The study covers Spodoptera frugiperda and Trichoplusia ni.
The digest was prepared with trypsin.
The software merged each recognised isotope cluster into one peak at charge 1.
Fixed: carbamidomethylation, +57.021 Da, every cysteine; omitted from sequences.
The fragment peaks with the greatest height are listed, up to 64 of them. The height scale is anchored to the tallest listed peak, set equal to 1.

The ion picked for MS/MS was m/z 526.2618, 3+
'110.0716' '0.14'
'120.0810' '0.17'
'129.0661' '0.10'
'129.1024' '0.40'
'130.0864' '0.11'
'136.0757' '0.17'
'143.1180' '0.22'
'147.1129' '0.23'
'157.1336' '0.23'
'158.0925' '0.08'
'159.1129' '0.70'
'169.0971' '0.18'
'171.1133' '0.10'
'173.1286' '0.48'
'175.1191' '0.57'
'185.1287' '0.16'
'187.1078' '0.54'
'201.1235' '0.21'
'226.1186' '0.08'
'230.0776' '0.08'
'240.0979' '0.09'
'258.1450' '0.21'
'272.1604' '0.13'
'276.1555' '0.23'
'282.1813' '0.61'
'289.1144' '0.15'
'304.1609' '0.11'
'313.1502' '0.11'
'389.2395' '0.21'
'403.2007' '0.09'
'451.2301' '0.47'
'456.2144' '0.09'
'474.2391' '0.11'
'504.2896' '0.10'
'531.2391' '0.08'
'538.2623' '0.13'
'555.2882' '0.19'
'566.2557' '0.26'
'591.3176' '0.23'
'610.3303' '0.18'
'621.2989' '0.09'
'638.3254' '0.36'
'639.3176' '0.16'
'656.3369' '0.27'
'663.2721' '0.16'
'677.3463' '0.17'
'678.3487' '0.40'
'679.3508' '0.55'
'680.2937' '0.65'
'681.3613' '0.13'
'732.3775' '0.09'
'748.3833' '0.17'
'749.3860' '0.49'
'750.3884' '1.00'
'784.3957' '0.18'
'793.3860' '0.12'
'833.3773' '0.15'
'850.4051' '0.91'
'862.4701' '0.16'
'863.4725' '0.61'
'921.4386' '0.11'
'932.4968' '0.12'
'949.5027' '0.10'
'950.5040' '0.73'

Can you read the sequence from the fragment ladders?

The precursor has m/z 526.2618 and charge 3+, which gives a neutral mass of 1575.764 Da.

For the y series, read from the C-terminus and start from water plus a proton (19.018):
y1 175.1191: +156.1013 = R
y2 304.1609: +129.0418 = E
y3 451.2301: +147.0692 = F
y4 566.2557: +115.0256 = D
y5 680.2937: +114.0380 = N
y6 793.3860: +113.0923 = L/I
y7 850.4051: +57.0191 = G
y8 921.4386: +71.0335 = A
The gap from the last y ion to the whole peptide (MH+) is 655.33, which corresponds to a gap of unknown composition

b ions in order from the N-terminus, measured from a proton (1.007):
b(n) 555.2882: +554.2809 = a gap of unknown composition
b(n) 656.3369: +101.0487 = T
b(n) 784.3957: +128.0588 = a gap consistent with Q, or A + G

Together the steps give <gap 554.2809>TAGLNDFER, with each open stretch written as its mass. Read L as L or I.

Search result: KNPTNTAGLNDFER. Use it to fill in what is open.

554.2809: KNPTN, 554.281 by calculation
Its calculated mass is 1575.764 Da, and the precursor gives 1575.764.

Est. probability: 0.99
What each peak is: 120.08: immonium F; 158.09: y1-17; 175.12: y1; 226.12: y3(2+); 304.16: y2; 313.15: internal-NPT; 451.23: y3; 538.26: b5-17; 555.29: b5; 566.26: y4; 638.33: b6-18; 656.34: b6; 663.27: y5-17; 680.29: y5; 784.40: b8; 793.39: y6; 833.38: y7-17; 850.41: y7; 921.44: y8